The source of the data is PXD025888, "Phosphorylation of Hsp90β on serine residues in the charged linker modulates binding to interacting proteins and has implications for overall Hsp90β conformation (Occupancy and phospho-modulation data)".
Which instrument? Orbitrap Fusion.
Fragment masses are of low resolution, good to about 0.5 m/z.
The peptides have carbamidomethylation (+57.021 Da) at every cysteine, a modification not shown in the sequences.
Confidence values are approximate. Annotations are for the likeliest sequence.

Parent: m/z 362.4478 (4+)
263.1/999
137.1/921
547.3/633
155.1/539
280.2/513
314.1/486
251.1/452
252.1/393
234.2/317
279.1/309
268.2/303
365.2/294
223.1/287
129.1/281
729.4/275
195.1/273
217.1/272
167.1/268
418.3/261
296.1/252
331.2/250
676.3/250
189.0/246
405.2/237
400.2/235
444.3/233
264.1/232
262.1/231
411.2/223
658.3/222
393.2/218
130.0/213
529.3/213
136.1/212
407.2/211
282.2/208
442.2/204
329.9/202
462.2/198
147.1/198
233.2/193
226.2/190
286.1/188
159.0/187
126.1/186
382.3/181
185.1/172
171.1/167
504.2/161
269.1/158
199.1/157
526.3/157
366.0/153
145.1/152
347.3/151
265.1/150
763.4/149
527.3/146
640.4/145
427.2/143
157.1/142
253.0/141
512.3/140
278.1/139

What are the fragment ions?
263.1 = b(2)-NH3+, 137.1 = y(1)-H2O+, 547.3 = y(4)+, 155.1 = y(1)+, 280.2 = b(2)+, 234.2 = y(2)-H2O+, 418.3 = y(3)+, 676.3 = y(5)+, 400.2 = y(3)-H2O+, 529.3 = y(4)-H2O+, 382.3 = y(6)++, 763.4 = y(6)+, 427.2 = b(3)+

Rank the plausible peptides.
1. IR(+10)FQESEER(+10)PK(+8) - 99%

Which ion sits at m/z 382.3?
At m/z 382.3 the ion is y(6)++, which denotes the last 6 residues (SEERPK), charge 2+.